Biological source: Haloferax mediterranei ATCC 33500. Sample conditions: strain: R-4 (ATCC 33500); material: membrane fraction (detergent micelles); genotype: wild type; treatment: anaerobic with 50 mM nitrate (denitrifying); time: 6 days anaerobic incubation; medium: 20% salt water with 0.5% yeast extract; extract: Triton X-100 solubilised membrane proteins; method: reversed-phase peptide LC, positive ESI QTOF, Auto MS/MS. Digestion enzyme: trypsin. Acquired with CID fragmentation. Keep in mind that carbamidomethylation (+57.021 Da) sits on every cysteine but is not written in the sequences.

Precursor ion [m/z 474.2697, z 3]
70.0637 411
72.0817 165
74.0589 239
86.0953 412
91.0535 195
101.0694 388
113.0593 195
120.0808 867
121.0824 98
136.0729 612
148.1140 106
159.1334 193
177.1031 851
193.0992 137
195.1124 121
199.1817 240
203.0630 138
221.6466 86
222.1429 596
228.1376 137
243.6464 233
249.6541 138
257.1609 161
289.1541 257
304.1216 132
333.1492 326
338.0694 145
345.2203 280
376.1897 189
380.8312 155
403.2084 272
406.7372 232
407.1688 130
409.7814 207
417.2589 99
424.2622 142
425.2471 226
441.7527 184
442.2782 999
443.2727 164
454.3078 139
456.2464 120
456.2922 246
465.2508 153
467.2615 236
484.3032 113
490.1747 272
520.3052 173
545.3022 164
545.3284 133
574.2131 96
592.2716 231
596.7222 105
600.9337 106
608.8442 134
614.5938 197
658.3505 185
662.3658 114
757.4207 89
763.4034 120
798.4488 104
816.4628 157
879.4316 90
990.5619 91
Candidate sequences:
#1 GFQVLLTGYPAVR (99%)
Mods: none
Theoretical neutral mass: 1419.7874 Da
Mass error: -0.1 ppm
Matched intensity: 49%
Protein match: FAD-dependent oxidoreductase (crtI, I3R2P9)
Residues: 55-67
Taxon: Haloferax mediterranei
Assignments: Imm-P (70.0637), Imm-V (72.0817), Imm-T (74.0589), Imm-L/I (86.0953), Imm-Q (101.0694), Imm-F (120.0808), Imm-F iso1 (121.0824), Imm-Y (136.0729), a2 (177.1031), y4++ (221.6466), y2-NH3 (257.1609), b3 (333.1492), y3 (345.2203), y4-H2O (424.2622), y4-NH3 (425.2471), y4 (442.2782), b5 (545.3022), y11++ (608.8442), y6 (662.3658), y7 (763.4034), b8-H2O (798.4488), b8 (816.4628)